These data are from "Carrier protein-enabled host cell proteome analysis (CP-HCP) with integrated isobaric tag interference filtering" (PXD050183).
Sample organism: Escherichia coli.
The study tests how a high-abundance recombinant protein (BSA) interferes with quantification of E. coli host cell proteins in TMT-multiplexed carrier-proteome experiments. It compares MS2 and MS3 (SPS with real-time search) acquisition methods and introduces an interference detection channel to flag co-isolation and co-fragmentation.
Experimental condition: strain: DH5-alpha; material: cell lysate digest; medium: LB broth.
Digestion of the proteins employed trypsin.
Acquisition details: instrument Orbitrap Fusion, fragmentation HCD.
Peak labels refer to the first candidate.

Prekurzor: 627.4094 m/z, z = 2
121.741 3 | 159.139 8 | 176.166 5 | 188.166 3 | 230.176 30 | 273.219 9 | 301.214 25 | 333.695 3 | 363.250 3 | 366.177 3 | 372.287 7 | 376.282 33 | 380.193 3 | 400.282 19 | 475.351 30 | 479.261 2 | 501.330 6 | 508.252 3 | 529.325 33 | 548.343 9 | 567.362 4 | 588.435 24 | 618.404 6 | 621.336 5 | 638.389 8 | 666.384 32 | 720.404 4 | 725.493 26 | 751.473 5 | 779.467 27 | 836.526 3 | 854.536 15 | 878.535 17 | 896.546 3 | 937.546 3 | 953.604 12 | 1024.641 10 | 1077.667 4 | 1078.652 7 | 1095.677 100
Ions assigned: 273.22: a1, 301.21: b1, 333.70: b4^2, 363.25: y4^2, 372.29: a2, 376.28: y1, 400.28: b2, 475.35: y2, 501.33: a3, 529.33: b3, 588.44: y3, 618.40: parent-18^2, 638.39: a4, 666.38: b4, 725.49: y4, 751.47: a5, 779.47: b5, 836.53: y5-18, 854.54: y5, 878.54: b6, 953.60: y6
Possible peptides:
  (tmt)-AVEHLVK(tmt) [0.99]
PTMs: a TMT 6/10/11-plex tag on the N-terminus and a TMT 6/10/11-plex tag on K7 | Chemical formula: C52[13C]8H102N12[15N]2O14 | Monoisotopic mass: 1252.7909 Da | Precursor error: +10.6 ppm | Cleavages seen: 6 of 6 | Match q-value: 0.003 | Source protein: Phosphocarrier protein HPr (ptsH, P0AA06) | Residues: 73-79 | Species: Escherichia coli | Order not shown by the fragments: none